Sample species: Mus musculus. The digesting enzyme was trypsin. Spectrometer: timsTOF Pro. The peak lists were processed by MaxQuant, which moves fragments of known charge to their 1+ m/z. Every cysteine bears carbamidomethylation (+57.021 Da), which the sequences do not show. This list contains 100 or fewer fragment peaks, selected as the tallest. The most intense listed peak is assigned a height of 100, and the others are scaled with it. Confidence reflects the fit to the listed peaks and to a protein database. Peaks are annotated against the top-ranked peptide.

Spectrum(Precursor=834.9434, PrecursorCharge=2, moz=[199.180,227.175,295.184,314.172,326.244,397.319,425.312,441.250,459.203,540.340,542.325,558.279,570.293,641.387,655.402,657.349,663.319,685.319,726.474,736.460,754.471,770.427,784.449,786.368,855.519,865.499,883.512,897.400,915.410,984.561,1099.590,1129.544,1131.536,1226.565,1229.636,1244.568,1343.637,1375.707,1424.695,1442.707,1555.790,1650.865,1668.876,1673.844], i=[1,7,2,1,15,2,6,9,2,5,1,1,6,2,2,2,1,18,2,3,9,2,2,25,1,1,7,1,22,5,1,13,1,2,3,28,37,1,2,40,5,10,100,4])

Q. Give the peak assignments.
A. {"441.250": "y3 +FFK", "570.293": "y4 +E", "685.319": "y5 +D", "786.368": "y6 +T", "915.410": "y7 +E", "1129.544": "y8 +K[hydroxyisobutyryl]", "1244.568": "y9 +D", "1343.637": "y10 +V", "1442.707": "y11 +V", "1555.790": "y12 +L", "227.175": "b2 +LL", "326.244": "b3 +V", "425.312": "b4 +V", "540.340": "b5 +D", "754.471": "b6 +K[hydroxyisobutyryl]", "883.512": "b7 +E", "984.561": "b8 +T", "1099.590": "b9 +D", "1375.707": "b11 +EF", "897.400": "y7-H2O", "1226.565": "y9-H2O", "663.319": "y10-H2O 2+", "1424.695": "y11-H2O", "736.460": "b6-H2O", "865.499": "b7-H2O", "199.180": "a2", "397.319": "a4", "726.474": "a6", "855.519": "a7", "1668.876": "precursor", "314.172": "int VVD", "558.279": "int VDK[hydroxyisobutyryl]E"}

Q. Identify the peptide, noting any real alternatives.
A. LLVVDK[hydroxyisobutyryl]ETDEFFK
Reliability: 0.90

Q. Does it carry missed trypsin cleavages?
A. No missed cleavages.

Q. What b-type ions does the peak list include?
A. b2, b3, b4, b5, b6, b7, b8, b9 and b11.

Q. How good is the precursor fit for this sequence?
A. The calculated m/z equals 834.9402; accordingly, the error equals +3.9 ppm.